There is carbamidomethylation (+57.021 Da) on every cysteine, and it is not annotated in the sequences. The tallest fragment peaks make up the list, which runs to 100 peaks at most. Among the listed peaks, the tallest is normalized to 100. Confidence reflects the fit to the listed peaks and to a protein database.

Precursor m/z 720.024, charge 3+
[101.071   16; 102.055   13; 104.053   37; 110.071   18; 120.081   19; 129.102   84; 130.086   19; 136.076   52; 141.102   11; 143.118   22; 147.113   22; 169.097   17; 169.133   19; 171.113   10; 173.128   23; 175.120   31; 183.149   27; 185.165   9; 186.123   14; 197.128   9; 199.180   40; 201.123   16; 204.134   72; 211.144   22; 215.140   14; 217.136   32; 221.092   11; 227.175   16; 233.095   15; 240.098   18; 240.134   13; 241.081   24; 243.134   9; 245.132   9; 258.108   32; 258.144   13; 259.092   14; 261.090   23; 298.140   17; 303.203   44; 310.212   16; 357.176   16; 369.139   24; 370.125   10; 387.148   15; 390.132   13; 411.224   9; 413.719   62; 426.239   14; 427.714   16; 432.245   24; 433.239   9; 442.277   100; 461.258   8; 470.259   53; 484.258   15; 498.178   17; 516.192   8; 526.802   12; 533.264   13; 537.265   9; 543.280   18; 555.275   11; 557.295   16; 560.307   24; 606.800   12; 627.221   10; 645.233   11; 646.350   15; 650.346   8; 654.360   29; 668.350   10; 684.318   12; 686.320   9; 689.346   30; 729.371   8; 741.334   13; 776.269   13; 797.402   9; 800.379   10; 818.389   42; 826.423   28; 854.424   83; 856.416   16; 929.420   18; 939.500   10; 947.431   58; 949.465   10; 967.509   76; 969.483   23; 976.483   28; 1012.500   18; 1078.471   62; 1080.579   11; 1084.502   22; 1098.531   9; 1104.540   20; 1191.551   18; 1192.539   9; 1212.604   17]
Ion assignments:
147.11,y1
204.13,y2
303.20,y3
432.25,y4
560.31,y5
689.35,y6
818.39,y7
947.43,y8
1078.47,y9
1191.55,y10
211.14,b2
411.22,b4
797.40,b7
854.42,b8
427.71,b8 2+
967.51,b9
484.26,b9 2+
129.10,y1-H2O
130.09,y1-NH3
186.12,y2-H2O
543.28,y5-NH3
800.38,y7-H2O
929.42,y8-H2O
650.35,b6-H2O
183.15,a2
298.14,internal-PAE
357.18,internal-QEV
369.14,internal-EEQ-H2O
387.15,internal-EEQ
390.13,internal-MEE
516.19,internal-EEEQ
555.28,internal-PAEKE
684.32,internal-PAEKEE
101.07,Imm-Q
102.06,Imm-E
104.05,Imm-M
Assignment: IPAEKEEGIIMEEEQEVGK (99%)
Molecular formula: C92H152N22O35S
Share of listed intensity explained: 45%
Bond coverage: 14 of 18
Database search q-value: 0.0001
From protein: Isoleucine--tRNA ligase, cytoplasmic (NCU03575, Q1K4T0)
Position in protein: 1051-1069
Protein's organism: Neurospora crassa

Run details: The sample comes from Neurospora crassa. Recorded for this sample: strain: FGSC 2489; genotype: wild type; medium: Vogel's salts, pre-grown on 2% sucrose; treatment: glucomannodextrins; dose: 2 mM; time: 2 minute. Peptides were generated by digestion with trypsin. Data acquired on Q Exactive.